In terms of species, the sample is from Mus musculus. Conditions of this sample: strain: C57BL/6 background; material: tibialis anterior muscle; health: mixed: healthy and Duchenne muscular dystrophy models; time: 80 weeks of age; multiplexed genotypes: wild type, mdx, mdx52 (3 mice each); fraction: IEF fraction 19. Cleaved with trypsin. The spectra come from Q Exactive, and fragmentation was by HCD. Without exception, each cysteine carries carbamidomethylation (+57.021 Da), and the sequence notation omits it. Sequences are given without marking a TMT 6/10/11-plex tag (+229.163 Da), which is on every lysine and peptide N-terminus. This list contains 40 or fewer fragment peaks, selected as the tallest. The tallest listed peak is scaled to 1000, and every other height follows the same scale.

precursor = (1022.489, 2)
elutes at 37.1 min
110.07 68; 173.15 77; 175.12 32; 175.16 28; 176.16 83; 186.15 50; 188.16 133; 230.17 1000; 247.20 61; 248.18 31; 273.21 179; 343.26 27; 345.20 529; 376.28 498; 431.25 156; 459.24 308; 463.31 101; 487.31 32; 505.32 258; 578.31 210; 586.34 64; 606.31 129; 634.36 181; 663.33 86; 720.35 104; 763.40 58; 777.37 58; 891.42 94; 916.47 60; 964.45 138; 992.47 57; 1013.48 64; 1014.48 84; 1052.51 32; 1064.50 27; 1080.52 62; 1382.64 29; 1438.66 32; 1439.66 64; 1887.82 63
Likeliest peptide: DNFGGGNTAW[Dioxidation]EEEK (prob. 0.90)
Mods: dioxidation on W10; Formula: C82[13C]8H132N20[15N]2O32; Monoisotopic mass: 2042.9587 Da; Matched intensity: 75%; Cleavages seen: 12 of 13; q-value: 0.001; Protein: Protein disulfide isomerase Creld1 (Creld1, Q91XD7); Protein positions: 66-79; Neutral mass: 2042.963 Da
Fragment assignments:
110.07 68 unassigned; 173.15 77 unassigned; 175.12 32 unassigned; 175.16 28 unassigned; 176.16 83 unassigned; 186.15 50 unassigned; 188.16 133 unassigned; 230.17 1000 whole tag; 247.20 61 unassigned; 248.18 31 unassigned; 273.21 179 unassigned; 343.26 27 unassigned; 345.20 529 b1; 376.28 498 y1; 431.25 156 a2; 459.24 308 b2; 463.31 101 unassigned; 487.31 32 y2-H2O; 505.32 258 y2; 578.31 210 a3; 586.34 64 unassigned; 606.31 129 b3; 634.36 181 y3; 663.33 86 b4; 720.35 104 b5; 763.40 58 y4; 777.37 58 b6; 891.42 94 b7; 916.47 60 unassigned; 964.45 138 y5-NH3; 992.47 57 b8; 1013.48 64 parent-H2O 2+; 1014.48 84 unassigned; 1052.51 32 y6; 1064.50 27 unassigned; 1080.52 62 unassigned; 1382.64 29 unassigned; 1438.66 32 y11; 1439.66 64 unassigned; 1887.82 63 unassigned